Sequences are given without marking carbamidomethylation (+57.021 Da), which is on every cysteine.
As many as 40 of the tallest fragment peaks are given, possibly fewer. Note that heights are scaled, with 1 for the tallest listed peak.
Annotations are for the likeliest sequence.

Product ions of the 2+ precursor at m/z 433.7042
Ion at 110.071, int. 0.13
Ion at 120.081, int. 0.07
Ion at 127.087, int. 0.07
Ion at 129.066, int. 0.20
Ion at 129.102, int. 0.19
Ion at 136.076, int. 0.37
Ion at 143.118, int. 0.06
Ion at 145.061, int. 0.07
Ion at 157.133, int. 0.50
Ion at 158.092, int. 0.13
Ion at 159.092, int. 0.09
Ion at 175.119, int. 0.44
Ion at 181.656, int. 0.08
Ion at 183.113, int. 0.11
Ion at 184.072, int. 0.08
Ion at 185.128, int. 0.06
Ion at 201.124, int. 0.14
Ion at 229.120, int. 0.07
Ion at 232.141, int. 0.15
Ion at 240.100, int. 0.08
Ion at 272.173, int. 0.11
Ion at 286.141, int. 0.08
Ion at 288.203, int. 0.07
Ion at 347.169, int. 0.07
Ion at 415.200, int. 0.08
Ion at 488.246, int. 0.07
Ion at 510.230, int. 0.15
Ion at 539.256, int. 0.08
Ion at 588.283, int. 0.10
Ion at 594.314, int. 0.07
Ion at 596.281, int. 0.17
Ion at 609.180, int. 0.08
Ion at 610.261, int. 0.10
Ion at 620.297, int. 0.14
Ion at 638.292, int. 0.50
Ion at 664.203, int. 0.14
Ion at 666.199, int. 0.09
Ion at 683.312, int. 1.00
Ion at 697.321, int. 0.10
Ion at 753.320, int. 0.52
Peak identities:
  136.076 Y immonium
  158.092 y1-NH3
  175.119 y1
  201.124 a2
  229.120 b2
  286.141 b3
  347.169 y3
  510.230 y4
  638.292 y6
  753.320 y7
Putative IDs:
1. IDGAYGDR, probability 99%
Molecular formula: C36H55N11O14
Calculated mass: 865.3930 Da
Error: +1.0 ppm
Cleavages seen: 6 of 7
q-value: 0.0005
Protein match: Probable glycine dehydrogenase (decarboxylating) (gcvP, P9WN53)
Measured neutral mass: 865.394 Da
Stretches of unproven order: G6-D7

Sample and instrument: Source species: Mycobacterium tuberculosis H37Rv. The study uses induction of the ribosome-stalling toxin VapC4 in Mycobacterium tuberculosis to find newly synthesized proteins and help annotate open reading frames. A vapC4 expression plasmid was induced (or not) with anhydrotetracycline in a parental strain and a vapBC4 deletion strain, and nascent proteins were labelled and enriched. Digest: trypsin. The instrument was Orbitrap Eclipse.